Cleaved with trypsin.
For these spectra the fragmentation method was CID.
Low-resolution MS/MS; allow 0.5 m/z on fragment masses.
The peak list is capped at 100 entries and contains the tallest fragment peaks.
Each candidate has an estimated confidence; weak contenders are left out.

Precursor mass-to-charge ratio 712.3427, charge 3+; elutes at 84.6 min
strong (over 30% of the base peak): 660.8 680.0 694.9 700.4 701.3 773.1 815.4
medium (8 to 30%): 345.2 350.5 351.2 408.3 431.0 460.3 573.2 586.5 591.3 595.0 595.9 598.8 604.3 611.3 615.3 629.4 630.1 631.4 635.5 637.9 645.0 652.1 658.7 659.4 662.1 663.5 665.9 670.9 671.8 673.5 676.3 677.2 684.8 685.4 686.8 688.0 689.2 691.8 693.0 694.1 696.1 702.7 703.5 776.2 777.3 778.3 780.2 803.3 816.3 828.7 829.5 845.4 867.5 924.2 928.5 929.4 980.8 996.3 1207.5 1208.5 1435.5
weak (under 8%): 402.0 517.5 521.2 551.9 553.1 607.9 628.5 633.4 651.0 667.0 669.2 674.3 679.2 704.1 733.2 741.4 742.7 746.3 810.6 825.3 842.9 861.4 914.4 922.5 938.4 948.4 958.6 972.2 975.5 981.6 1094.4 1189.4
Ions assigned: 345.2 [y3 +GIR], 700.4 [y6 +PEE], 815.4 [y7 +D], 408.3 [y7++], 928.5 [y8 +L], 521.2 [y9++ +L], 615.3 [y11++ +TS], 680.0 [y12++ +E], 773.1 [y13++ +W], 829.5 [y14++ +L], 591.3 [b6], 777.3 [b7 +W], 1094.4 [b10 +ETS], 1207.5 [b11 +L], 604.3 [b11++], 660.8 [b12++ +L], 701.3 [y6 isotope], 816.3 [y7 isotope], 929.4 [y8 isotope], 1208.5 [b11 isotope]
Peptide candidates:
1. GMTGMLWETSLLDPEEGIR [near certain, 99%]
PTMs: none
Molecular formula: C92H147N23O31S2
Theoretical neutral mass: 2134.0075 Da
Error: -0.6 ppm
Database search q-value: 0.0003
Residues the ladder does not order: G1-M5, T9-S10, P14-E16, G17-R19